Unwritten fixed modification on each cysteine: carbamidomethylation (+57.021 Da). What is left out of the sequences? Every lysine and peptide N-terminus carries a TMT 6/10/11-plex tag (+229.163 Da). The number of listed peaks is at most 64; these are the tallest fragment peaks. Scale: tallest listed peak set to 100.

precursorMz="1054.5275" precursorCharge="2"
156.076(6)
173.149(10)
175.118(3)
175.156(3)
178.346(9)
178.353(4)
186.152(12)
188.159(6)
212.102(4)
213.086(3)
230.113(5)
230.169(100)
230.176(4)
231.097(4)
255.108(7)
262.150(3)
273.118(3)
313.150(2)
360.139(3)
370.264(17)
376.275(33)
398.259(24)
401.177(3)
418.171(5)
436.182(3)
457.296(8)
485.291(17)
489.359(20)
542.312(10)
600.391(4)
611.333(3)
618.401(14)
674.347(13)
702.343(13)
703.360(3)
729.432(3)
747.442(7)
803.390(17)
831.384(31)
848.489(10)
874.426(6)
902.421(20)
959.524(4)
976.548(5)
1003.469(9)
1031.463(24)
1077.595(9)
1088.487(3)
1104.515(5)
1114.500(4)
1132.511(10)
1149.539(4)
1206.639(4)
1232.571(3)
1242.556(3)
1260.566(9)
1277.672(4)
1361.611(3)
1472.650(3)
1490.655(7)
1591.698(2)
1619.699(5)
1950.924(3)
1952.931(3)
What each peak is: 376.275 = y1; 489.359 = y2; 618.401 = y3; 747.442 = y4; 848.489 = y5; 976.548 = y6; 1077.595 = y7; 1206.639 = y8; 1277.672 = y9; 398.259 = b2; 485.291 = b3; 542.312 = b4; 702.343 = b5; 831.384 = b6; 902.421 = b7; 1031.463 = b8; 1132.511 = b9; 1260.566 = b10; 1361.611 = b11; 1490.655 = b12; 1619.699 = b13; 600.391 = y3-H2O; 729.432 = y4-H2O; 959.524 = y6-NH3; 803.390 = y12-H2O++; 1114.500 = b9-H2O; 1242.556 = b10-H2O; 1472.650 = b12-H2O; 370.264 = a2; 457.296 = a3; 674.347 = a5; 874.426 = a7; 1003.469 = a8; 1104.515 = a9; 1232.571 = a10; 1591.698 = a13; 212.102 = internal TQ-H2O; 213.086 = internal ET-H2O; 230.113 = internal TQ; 231.097 = internal ET; 360.139 = internal TEE; 230.169 = tag ion
Best candidate: PASGCEAETQTEELK - confident, 99%
Mods: only the fixed ones
Chemical formula: C82[13C]8H148N20[15N]2O33S
Calculated mass: 2107.0509 Da
Error: -5.0 ppm
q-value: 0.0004
Neutral mass: 2107.040 Da
Residues whose order the peaks leave open: P1-A2

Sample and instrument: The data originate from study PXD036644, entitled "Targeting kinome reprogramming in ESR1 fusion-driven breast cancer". The study's record names Homo sapiens and Mus musculus. Sample details: material: patient-derived xenograft tumor; clinical group: ER-positive breast cancer; fraction: 05. The proteins were cleaved with trypsin. The fragmentation method was HCD, and the measurements were made on LTQ Orbitrap.